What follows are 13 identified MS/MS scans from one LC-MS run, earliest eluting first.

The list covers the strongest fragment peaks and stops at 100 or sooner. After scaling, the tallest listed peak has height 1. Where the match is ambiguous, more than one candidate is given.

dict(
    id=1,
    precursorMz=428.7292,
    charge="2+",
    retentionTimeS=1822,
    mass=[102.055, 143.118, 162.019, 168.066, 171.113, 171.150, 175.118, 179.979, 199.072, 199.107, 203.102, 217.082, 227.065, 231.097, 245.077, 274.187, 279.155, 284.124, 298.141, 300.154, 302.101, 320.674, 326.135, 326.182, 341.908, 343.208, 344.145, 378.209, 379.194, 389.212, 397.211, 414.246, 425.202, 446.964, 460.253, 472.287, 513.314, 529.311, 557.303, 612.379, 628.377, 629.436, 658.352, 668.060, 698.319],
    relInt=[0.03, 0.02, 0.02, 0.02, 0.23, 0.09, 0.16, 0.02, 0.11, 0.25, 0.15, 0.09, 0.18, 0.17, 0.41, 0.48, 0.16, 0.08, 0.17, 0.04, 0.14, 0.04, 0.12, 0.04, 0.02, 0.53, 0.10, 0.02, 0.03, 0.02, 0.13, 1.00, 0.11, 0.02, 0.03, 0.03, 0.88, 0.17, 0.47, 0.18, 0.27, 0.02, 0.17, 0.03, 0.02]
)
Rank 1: TPTPADVR
Reliability: 99%
Peak annotations: 171.113: a2+, 175.118: y1+, 199.107: b2+, 274.187: y2+, 279.155: y5++, 284.124: internal-PAD, 300.154: b3+, 320.674: y6-H2O++, 378.209: y7++, 379.194: b4-H2O+, 389.212: y3+, 397.211: b4+, 460.253: y4+, 557.303: y5+, 658.352: y6+
Probably mixed in: EDVVAPAR, charge 2, m/z 428.73; its peaks: 245.077: b2+, 343.208: y3+, 344.145: b3+, 414.246: y4+, 513.314: y5+, 612.379: y6+

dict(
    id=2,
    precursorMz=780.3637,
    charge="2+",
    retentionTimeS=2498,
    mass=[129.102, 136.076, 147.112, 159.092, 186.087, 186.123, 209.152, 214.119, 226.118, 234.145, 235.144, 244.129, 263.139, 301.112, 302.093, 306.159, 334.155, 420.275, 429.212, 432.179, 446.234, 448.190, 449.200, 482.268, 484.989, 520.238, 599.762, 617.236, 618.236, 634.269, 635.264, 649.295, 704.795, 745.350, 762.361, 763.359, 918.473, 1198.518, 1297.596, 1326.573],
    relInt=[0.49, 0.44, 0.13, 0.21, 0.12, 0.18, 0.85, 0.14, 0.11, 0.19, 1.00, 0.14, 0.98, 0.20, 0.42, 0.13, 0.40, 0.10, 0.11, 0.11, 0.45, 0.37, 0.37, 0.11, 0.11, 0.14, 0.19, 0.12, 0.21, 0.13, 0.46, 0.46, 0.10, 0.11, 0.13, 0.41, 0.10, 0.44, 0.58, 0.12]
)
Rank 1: VYVDQDDKDTFSK
Reliability: 90%
Peak annotations: 129.102: y1-H2O+, 136.076: imm Y, 147.112: y1+, 234.145: y2+, 235.144: a2+, 244.129: internal-DK, 263.139: b2+, 482.268: y4+, 599.762: y10++, 649.295: y11++, 1198.518: y10+, 1297.596: y11+, 1326.573: b11+

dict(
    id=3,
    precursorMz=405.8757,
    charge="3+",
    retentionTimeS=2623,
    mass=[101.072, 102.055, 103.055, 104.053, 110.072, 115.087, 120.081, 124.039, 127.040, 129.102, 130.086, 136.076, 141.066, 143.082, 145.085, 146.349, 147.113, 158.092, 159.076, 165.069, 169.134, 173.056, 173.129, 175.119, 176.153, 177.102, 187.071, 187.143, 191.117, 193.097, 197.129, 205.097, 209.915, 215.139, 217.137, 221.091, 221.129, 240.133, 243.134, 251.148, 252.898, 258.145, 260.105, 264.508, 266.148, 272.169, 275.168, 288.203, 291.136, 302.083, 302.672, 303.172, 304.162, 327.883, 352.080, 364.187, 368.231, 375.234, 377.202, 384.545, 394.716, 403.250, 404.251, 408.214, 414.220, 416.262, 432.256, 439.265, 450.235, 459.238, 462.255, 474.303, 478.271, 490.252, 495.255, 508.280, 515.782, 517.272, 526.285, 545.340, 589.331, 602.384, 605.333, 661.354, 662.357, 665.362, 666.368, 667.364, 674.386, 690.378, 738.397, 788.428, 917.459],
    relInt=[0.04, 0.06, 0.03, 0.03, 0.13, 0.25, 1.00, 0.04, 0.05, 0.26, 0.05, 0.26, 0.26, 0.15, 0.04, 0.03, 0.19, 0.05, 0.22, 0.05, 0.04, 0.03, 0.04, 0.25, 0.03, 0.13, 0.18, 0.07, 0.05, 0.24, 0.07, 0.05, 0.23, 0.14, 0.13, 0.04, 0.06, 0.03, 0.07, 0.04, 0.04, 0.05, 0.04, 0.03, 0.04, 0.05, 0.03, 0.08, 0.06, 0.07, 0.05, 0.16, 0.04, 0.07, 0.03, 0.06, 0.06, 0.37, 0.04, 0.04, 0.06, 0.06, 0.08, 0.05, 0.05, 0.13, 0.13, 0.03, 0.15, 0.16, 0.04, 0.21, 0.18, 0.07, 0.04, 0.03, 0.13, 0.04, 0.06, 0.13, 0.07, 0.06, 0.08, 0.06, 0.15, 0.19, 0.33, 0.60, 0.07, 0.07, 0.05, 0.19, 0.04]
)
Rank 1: M(+15.99)QLHTDVSLR
Reliability: 90%
Peak annotations: 101.072: imm Q, 104.053: imm M, 110.072: imm H, 158.092: y1-NH3+, 175.119: y1+, 288.203: y2+, 375.234: y3+, 384.545: parent-CH4SO+++, 414.220: y7++, 462.255: y8-NH3++, 474.303: y4+, 526.285: y9-NH3++, 589.331: y5+, 690.378: y6+

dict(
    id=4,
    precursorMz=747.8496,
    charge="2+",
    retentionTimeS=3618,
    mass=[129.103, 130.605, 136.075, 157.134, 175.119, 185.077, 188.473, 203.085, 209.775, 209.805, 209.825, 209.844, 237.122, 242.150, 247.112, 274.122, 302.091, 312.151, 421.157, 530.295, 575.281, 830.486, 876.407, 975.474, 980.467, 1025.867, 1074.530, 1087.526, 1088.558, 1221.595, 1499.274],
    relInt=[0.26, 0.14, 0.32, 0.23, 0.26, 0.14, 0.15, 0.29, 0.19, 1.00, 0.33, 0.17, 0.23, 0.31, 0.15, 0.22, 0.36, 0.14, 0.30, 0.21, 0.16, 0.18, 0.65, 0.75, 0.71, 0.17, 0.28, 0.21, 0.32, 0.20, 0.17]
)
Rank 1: AMAM(+15.99)VVSASTGYYK
Reliability: 90%
Peak annotations: 129.103: y1-H2O+, 136.075: imm Y, 185.077: b2-H2O+, 203.085: b2+, 274.122: b3+, 421.157: b4+, 876.407: y8+, 975.474: y9+, 1074.530: y10+, 1221.595: y11+

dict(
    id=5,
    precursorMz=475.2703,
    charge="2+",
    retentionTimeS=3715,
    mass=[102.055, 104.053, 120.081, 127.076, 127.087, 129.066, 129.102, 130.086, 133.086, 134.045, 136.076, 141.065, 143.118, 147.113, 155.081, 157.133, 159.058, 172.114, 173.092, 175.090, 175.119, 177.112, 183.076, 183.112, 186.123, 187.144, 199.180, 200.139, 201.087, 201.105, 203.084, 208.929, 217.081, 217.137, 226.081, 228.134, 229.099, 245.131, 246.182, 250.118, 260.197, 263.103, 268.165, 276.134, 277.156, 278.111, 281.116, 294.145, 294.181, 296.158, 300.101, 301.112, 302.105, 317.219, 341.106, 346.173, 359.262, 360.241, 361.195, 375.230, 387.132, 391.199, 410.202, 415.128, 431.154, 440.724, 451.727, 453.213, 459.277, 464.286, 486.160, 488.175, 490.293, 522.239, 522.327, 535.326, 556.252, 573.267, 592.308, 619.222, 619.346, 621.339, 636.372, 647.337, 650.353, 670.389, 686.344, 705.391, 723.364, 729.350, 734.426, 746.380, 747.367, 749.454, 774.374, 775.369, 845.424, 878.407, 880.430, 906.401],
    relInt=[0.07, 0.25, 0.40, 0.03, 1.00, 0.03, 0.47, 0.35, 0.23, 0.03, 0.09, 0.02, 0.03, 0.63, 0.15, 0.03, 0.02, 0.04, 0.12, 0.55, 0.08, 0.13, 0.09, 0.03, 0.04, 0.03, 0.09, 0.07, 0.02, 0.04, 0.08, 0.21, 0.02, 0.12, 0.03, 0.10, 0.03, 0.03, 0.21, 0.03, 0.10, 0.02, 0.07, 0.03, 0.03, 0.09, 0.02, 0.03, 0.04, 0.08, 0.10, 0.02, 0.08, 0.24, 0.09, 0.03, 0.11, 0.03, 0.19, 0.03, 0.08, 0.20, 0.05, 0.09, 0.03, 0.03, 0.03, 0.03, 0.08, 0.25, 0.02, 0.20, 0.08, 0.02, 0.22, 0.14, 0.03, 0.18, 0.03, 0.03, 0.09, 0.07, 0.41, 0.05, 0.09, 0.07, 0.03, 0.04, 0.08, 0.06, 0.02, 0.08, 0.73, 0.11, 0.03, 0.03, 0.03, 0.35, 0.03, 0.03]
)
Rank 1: EAINYLVK
Reliability: 99%
Peak annotations: 102.055: a1+, 129.102: y1-H2O+, 130.086: y1-NH3+, 136.076: imm Y, 147.113: y1+, 173.092: a2+, 183.076: b2-H2O+, 201.087: b2+, 246.182: y2+, 296.158: b3-H2O+, 359.262: y3+, 375.230: y6++, 391.199: internal-INY, 410.202: b4-H2O+, 522.327: y4+, 573.267: b5-H2O+, 619.346: y5-NH3+, 636.372: y5+, 686.344: b6-H2O+, 749.454: y6+

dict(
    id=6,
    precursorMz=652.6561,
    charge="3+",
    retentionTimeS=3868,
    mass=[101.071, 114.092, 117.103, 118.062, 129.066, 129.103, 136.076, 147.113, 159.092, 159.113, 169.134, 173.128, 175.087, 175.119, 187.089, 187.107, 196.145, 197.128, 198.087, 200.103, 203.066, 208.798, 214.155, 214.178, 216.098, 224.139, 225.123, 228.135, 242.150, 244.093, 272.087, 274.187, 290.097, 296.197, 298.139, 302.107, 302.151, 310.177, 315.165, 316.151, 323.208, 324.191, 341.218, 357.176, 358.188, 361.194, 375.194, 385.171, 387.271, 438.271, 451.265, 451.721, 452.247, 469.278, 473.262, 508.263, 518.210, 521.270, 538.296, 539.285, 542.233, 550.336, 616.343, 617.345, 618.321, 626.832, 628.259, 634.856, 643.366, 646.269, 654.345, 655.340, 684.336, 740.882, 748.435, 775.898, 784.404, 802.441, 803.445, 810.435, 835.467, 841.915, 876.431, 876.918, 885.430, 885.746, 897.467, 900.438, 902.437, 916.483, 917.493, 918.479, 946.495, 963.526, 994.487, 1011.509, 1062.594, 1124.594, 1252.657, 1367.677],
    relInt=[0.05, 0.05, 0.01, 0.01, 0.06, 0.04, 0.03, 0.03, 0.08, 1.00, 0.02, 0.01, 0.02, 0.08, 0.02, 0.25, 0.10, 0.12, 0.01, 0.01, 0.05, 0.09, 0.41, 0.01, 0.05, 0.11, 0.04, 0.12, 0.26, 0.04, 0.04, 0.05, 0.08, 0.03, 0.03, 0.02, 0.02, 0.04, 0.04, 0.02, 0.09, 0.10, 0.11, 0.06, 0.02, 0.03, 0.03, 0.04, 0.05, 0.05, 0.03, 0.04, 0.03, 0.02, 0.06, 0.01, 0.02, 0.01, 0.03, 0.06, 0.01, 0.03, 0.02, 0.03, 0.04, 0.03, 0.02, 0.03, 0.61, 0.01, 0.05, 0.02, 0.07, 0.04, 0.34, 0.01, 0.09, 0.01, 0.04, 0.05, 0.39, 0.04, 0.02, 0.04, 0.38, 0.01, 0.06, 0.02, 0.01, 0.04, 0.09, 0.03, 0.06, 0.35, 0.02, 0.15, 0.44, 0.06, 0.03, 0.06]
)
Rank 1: SVSDSIDQINSGVTDKYK
Reliability: 99%
Peak annotations: 101.071: imm Q, 129.103: y1-H2O+, 136.076: imm Y, 147.113: y1+, 159.113: a2+, 187.107: b2+, 272.087: internal-SDS-H2O, 290.097: internal-SDS, 298.139: internal-DSI-H2O, 310.177: y2+, 315.165: internal-INS, 316.151: internal-DSI, 357.176: internal-IDQ, 438.271: y3+, 618.321: y11-NH3++, 626.832: y11++, 654.345: y5+, 740.882: y13++, 784.404: y14++, 810.435: y7+, 841.915: y15++, 876.431: y16-H2O++, 876.918: y16-NH3++, 885.430: y16++, 897.467: y8+, 994.487: y9-NH3+, 1011.509: y9+, 1124.594: y10+, 1252.657: y11+, 1367.677: y12+
Probably mixed in: GAAWNSVQIAER, charge 2, m/z 651.33; its peaks: 129.066: b2+, 175.119: y1+, 200.103: b3+, 616.343: y5+, 802.441: y7+, 916.483: y8+

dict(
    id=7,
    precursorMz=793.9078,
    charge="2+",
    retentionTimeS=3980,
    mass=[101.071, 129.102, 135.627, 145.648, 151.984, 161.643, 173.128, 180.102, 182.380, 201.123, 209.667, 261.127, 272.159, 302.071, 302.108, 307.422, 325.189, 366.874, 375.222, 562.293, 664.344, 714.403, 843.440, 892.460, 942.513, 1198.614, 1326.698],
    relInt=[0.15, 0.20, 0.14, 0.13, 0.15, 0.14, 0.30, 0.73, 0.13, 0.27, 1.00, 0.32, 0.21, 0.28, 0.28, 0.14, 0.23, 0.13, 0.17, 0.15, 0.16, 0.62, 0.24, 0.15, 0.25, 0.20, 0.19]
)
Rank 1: IM(+15.99)QGAQVEPEIDLK
Reliability: 90%
Peak annotations: 101.071: imm Q, 129.102: y1-H2O+, 261.127: b2+, 325.189: b3-CH4SO+, 375.222: y3+, 562.293: y10-H2O++, 714.403: y6+, 843.440: y7+, 942.513: y8+, 1198.614: y11+, 1326.698: y12+

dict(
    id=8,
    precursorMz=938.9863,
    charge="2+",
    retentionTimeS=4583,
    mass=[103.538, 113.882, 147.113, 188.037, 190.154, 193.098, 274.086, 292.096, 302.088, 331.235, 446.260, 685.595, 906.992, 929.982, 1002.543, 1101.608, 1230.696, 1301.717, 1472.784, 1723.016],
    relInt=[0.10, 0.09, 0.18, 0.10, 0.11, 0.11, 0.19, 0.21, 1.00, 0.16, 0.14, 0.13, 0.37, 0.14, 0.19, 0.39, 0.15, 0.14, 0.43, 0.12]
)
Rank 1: GM(+15.99)SIGNSLVEADKIDLAK
Reliability: 90%
Peak annotations: 147.113: y1+, 274.086: b3-H2O+, 292.096: b3+, 331.235: y3+, 446.260: y4+, 906.992: parent-CH4SO++, 929.982: parent-H2O++, 1002.543: y9+, 1101.608: y10+, 1301.717: y12+, 1472.784: y14+

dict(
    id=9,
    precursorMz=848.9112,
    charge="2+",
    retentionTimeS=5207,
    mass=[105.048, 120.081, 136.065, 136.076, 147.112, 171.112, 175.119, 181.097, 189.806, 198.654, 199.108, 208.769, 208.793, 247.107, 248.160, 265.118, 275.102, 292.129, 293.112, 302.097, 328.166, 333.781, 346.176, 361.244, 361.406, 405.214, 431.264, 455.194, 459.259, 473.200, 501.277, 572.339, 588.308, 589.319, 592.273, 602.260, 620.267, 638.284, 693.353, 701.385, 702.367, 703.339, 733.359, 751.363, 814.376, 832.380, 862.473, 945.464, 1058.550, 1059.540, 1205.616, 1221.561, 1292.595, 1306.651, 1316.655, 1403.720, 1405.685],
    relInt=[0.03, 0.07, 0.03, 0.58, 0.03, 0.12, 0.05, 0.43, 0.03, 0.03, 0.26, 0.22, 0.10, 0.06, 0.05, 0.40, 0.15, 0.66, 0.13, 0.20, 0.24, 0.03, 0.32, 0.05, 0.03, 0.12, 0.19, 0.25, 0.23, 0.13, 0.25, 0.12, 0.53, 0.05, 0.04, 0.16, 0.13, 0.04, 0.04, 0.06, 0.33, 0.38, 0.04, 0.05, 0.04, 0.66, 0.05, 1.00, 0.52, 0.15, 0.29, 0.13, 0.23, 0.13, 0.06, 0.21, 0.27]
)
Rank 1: EYPTFILEDSPTQR selected as M+1
Reliability: 90%
Peak annotations: 120.081: imm F, 136.076: imm Y, 171.112: internal-PT-CO, 175.119: y1+, 181.097: internal-PT-H2O, 199.108: internal-PT, 265.118: a2+, 275.102: b2-H2O+, 293.112: b2+, 328.166: internal-PTF-H2O, 346.176: internal-PTF, 459.259: internal-PTFI, 473.200: b4-H2O+, 501.277: y4+, 588.308: y5+, 620.267: b5-H2O+, 638.284: b5+, 693.353: y12-H2O++, 701.385: internal-PTFILE, 702.367: y12++, 703.339: y6+, 733.359: b6-H2O+, 751.363: b6+, 814.376: y7-H2O+, 832.380: y7+, 945.464: y8+, 1058.550: y9+, 1205.616: y10+, 1292.595: b11+, 1306.651: y11+, 1403.720: y12+
Probably mixed in: YQLADEDSWEVITK, charge 2, m/z 848.91; its peaks: 147.112: y1+, 248.160: y2+, 292.129: b2+, 361.244: y3+, 405.214: b3+, 1221.561: y10+, 1405.685: y12+

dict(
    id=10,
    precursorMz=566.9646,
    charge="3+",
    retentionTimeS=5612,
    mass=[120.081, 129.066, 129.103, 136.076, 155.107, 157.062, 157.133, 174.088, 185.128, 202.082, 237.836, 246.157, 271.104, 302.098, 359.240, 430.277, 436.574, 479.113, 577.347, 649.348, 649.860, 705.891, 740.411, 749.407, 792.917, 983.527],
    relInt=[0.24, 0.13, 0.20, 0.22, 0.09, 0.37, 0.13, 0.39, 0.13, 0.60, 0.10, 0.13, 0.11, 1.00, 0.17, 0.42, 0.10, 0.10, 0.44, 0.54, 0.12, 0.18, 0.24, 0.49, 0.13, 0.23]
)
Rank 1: NSSLSNLDKYFALAR
Reliability: 99%
Peak annotations: 120.081: imm F, 136.076: imm Y, 157.133: internal-AL-CO, 174.088: a2+, 185.128: internal-AL, 202.082: b2+, 246.157: y2+, 271.104: b3-H2O+, 359.240: y3+, 430.277: y4+, 577.347: y5+, 649.348: y11++, 705.891: y12++, 740.411: y6+, 749.407: y13++, 792.917: y14++, 983.527: y8+

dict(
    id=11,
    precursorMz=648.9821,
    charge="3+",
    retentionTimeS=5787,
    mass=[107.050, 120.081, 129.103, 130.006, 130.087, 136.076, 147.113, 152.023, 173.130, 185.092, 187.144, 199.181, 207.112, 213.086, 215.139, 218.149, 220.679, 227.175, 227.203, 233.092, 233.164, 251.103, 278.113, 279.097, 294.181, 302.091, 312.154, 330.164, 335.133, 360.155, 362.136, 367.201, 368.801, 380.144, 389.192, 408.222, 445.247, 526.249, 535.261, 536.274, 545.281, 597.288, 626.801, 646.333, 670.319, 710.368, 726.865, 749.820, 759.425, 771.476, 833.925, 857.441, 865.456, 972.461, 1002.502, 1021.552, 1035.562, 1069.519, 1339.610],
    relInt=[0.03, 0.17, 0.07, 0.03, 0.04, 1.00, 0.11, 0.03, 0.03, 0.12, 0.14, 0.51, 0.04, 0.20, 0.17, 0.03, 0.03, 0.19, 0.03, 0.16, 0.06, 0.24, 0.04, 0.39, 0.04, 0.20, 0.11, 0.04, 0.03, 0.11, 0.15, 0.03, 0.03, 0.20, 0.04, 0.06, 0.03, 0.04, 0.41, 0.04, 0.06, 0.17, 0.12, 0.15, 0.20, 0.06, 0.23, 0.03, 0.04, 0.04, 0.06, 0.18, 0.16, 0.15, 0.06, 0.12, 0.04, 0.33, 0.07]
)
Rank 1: YDTLLSSYDQLTHNFK
Reliability: 99%
Peak annotations: 120.081: imm F, 129.103: y1-H2O+, 130.087: y1-NH3+, 136.076: imm Y, 147.113: y1+, 187.144: internal-TL-CO, 199.181: internal-LL-CO, 215.139: internal-TL, 227.175: internal-LL, 251.103: a2+, 279.097: b2+, 294.181: y2+, 312.154: internal-DTL-H2O, 330.164: internal-DTL, 362.136: b3-H2O+, 380.144: b3+, 408.222: y3+, 545.281: y4+, 626.801: y10++, 646.333: y5+, 670.319: y11++, 726.865: y12++, 759.425: y6+, 833.925: y14++, 1002.502: y8+, 1339.610: y11+

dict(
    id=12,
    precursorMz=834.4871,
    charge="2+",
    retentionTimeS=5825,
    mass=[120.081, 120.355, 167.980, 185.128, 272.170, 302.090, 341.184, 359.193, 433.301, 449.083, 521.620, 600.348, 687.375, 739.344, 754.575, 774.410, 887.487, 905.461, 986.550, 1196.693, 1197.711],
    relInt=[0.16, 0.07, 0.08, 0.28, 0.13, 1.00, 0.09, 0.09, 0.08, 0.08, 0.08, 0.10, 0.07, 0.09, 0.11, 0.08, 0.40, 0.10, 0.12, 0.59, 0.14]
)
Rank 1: ALLSSPLVLSSPGSAIR
Reliability: 90%
Peak annotations: 185.128: b2+, 600.348: y6+, 687.375: y7+, 774.410: y8+, 887.487: y9+, 986.550: y10+, 1196.693: y12+

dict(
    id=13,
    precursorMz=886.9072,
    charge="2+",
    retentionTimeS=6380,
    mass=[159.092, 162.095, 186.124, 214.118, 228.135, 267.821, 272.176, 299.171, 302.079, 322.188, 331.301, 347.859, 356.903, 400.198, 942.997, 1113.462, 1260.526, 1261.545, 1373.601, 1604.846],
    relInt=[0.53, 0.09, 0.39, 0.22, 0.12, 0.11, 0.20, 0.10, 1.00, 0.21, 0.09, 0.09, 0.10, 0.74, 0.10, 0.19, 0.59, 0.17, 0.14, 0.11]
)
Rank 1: NVWIFGTDMNGTDFR
Reliability: 90%
Peak annotations: 159.092: imm W, 186.124: a2+, 214.118: b2+, 322.188: y2+, 400.198: b3+, 1113.462: y10+, 1260.526: y11+, 1373.601: y12+

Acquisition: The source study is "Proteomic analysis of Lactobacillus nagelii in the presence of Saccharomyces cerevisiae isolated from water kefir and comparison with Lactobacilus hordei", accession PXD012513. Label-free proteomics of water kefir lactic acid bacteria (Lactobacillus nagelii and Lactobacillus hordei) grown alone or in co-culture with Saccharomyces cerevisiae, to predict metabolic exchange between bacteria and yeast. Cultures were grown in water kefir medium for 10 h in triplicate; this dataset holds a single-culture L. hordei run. The sample: organism: Liquorilactobacillus hordei; strain: TMW 1.1822; material: whole culture cells; treatment: none (single culture); time: 10 hour; medium: water kefir medium. enzyme=trypsin. The mass spectrometer used was Q Exactive HF, with HCD as the fragmentation method.